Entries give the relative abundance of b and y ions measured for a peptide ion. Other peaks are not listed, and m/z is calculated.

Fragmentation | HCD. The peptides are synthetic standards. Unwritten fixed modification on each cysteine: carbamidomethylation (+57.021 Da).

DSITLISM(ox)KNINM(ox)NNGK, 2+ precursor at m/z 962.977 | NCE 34
m=417.1980 h=100 b4, m=316.1503 h=39 b3, m=204.1343 h=26 y2, m=693.2985 h=26 y6, m=920.4254 h=26 y8, m=1048.5204 h=24 y9,
m=1282.5879 h=24 y11, m=318.1772 h=21 y3, m=806.3825 h=21 y7, m=203.0663 h=18 b2, m=1232.6555 h=18 b11, m=147.1128 h=16 y1,
m=432.2201 h=16 y4, m=530.2820 h=16 b5, m=643.3661 h=13 b6

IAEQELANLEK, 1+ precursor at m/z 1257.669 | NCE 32
m=574.3195 h=100 y5, m=571.2722 h=97 b5, m=503.2824 h=90 y4, m=687.4036 h=68 y6, m=869.4363 h=60 b8, m=982.5204 h=56 b9,
m=684.3563 h=46 b6, m=755.3934 h=38 b7, m=442.2296 h=36 b4, m=816.4462 h=29 y7, m=314.1711 h=24 b3, m=1073.5474 h=22 y9,
m=276.1554 h=20 y2, m=944.5048 h=17 y8, m=185.1284 h=12 b2, m=1111.5630 h=11 b10, m=389.2395 h=9 y3

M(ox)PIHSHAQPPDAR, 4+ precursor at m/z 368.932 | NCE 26
m=246.1561 h=100 y2, m=458.2358 h=64 y4, m=361.1830 h=57 y3, m=459.7162 h=53 b8++, m=278.1479 h=32 y5++, m=555.2885 h=23 y5,
m=360.1683 h=18 b6++, m=395.6869 h=15 b7++, m=175.1190 h=12 y1, m=790.3665 h=10 b7, m=446.2252 h=7 y8++, m=229.6215 h=5 y4++,
m=297.8192 h=4 y8+++, m=306.8132 h=4 b8+++, m=358.1795 h=4 b3, m=181.0951 h=3 y3++, m=442.5618 h=3 y12+++, m=558.2707 h=3 y10++,
m=719.3293 h=3 b6, m=245.0954 h=2 b2, m=508.2426 h=2 b9++, m=291.6389 h=1 b5++, m=582.2704 h=1 b5, m=614.8127 h=1 y11++,
m=754.3842 h=1 y7, m=918.4250 h=1 b8

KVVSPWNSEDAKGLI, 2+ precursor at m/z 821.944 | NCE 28
m=756.3963 h=100 b14++, m=699.8542 h=68 b13++, m=414.2711 h=61 b4, m=1229.6161 h=60 y11, m=327.2391 h=52 b3, m=1213.5848 h=42 b11,
m=1142.5476 h=34 b10, m=1316.6481 h=34 y12, m=430.3024 h=31 y4, m=501.3395 h=31 y5, m=615.3117 h=26 y11++, m=228.1707 h=19 b2,
m=1415.7166 h=18 y13, m=832.4411 h=16 y8, m=697.4032 h=15 b6, m=811.4461 h=15 b7, m=946.4840 h=13 y9, m=1027.5208 h=11 b9,
m=616.3665 h=10 y6, m=658.8277 h=10 y12++, m=671.3435 h=8 b12++, m=1341.6797 h=8 b12, m=132.1019 h=6 y1, m=898.4781 h=6 b8,
m=1132.5634 h=6 y10, m=245.1860 h=5 y2, m=511.3239 h=5 b5, m=302.2074 h=3 y3, m=571.7775 h=3 b10++, m=708.3619 h=3 y13++,
m=745.4091 h=3 y7, m=607.2960 h=2 b11++

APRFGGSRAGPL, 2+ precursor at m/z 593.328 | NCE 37
m=861.4577 h=100 y9, m=229.1547 h=61 y2, m=714.3893 h=52 y8, m=415.2250 h=29 b8++, m=557.8094 h=23 y11++, m=325.1983 h=20 b3,
m=286.1761 h=16 y3, m=509.2831 h=16 y10++, m=132.1019 h=14 y1, m=527.7807 h=14 b11++, m=169.0972 h=9 b2, m=657.3679 h=9 y7,
m=479.2543 h=7 b10++, m=586.3096 h=5 b6, m=673.3416 h=5 b7, m=357.2133 h=4 y4, m=450.7436 h=4 b9++, m=513.3143 h=4 y5,
m=529.2881 h=4 b5, m=600.3464 h=4 y6

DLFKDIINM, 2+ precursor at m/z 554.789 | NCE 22
m=845.4767 h=100 b7, m=264.1013 h=89 y2, m=732.3926 h=46 b6, m=880.4597 h=43 y7, m=150.0583 h=42 y1, m=959.5197 h=37 b8,
m=229.1183 h=35 b2, m=733.3913 h=23 y6, m=480.2635 h=10 b8++, m=377.1853 h=7 y3, m=376.1867 h=5 b3, m=423.2420 h=4 b7++,
m=619.3086 h=4 b5, m=504.2816 h=3 b4, m=440.7335 h=2 y7++